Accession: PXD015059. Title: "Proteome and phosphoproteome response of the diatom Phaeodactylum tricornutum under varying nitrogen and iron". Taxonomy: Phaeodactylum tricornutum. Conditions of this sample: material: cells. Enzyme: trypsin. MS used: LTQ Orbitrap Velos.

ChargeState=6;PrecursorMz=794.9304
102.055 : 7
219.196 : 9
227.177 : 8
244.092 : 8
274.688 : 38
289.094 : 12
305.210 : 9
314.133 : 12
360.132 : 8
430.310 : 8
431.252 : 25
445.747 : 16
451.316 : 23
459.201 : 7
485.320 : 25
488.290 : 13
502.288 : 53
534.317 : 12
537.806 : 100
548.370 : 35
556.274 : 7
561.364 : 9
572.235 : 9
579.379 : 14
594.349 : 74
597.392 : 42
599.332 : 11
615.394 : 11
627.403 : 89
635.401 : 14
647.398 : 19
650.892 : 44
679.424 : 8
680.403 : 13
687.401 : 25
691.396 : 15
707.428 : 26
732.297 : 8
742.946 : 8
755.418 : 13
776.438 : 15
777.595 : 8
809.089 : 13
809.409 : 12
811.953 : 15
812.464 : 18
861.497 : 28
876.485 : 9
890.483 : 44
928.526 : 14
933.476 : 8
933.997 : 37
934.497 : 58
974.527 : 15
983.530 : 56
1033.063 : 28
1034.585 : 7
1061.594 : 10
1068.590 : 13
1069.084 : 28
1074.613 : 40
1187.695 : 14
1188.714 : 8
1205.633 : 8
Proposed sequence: [iTRAQ8plex]-ASALENIAILLAGANELEATAC[Carbamidomethyl]QAVVDELQALHAQPESPK[iTRAQ8plex] (probable)
PTMs: an iTRAQ 8-plex tag on the N-terminus, carbamidomethylation on C22 and an iTRAQ 8-plex tag on K40
Precursor error: +2.6 ppm
Backbone bonds with an ion: 19 of 39
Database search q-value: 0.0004
Protein's organism: Phaeodactylum tricornutum
Neutral mass: 4763.539 Da
Order not fixed by the main ion series: A1-A3, I7-A8, L10-Q23, A31-L32, H33-Q35, P36-E37
Annotated peaks: {"y14²⁺ iso1": 934.497, "y15²⁺": 983.530, "b6": 890.483, "b8": 1074.613, "y2²⁺": 274.688, "y14²⁺": 933.997, "y2": 548.370, "y16²⁺": 1033.063, "y5": 861.497, "y17²⁺ iso1": 1069.084, "y5²⁺": 431.252, "y1": 451.316, "b4": 647.398, "y12²⁺": 811.953, "b5": 776.438, "y15-H2O²⁺": 974.527, "y10²⁺": 691.396, "y3": 635.401, "b9": 1187.695, "y11²⁺": 755.418, "y17²⁺": 1068.590, "b3": 534.317, "int. PES": 314.133, "y8²⁺": 599.332, "whole tag": 305.210, "y13²⁺": 876.485, "int. AC[Carbamidomethyl]Q": 360.132, "int. C[Carbamidomethyl]QAV": 459.201, "E immonium": 102.055}